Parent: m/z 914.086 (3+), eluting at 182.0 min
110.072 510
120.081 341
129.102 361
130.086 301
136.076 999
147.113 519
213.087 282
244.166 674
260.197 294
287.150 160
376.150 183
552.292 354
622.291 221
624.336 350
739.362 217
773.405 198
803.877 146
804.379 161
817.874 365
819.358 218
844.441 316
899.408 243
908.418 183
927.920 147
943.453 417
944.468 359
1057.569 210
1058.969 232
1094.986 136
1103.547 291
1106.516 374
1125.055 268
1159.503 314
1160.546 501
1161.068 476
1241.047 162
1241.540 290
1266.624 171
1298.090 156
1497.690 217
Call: FRFTPPLEDSC[Carbamidomethyl]FHYGFN[Deamidated]SNYLK
Confidence: near certain, 98%
Taxon: Homo sapiens
Residues whose order the peaks leave open: F1-T4, P5-D9, S10-F12, S18-N19
Fragment assignments: 110.07 = H immonium, 120.08 = F immonium, 129.10 = y1-H2O, 130.09 = y1-NH3, 136.08 = Y immonium, 147.11 = y1, 260.20 = y2, 287.15 = b2-NH3, 552.29 = b4, 622.29 = y10²⁺, 624.34 = y5, 739.36 = y6, 817.87 = b13²⁺, 819.36 = y13²⁺, 899.41 = b14²⁺, 908.42 = precursor-NH3³⁺, 927.92 = b15²⁺, 943.45 = y8, 1058.97 = b17²⁺, 1094.99 = y18²⁺, 1103.55 = b9, 1106.52 = y9, 1159.50 = b19²⁺, 1497.69 = b12

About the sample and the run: This one is from Homo sapiens. Sample conditions: method: Q Exactive, LC-MS/MS. Proteolysis: trypsin. Fragmented using HCD.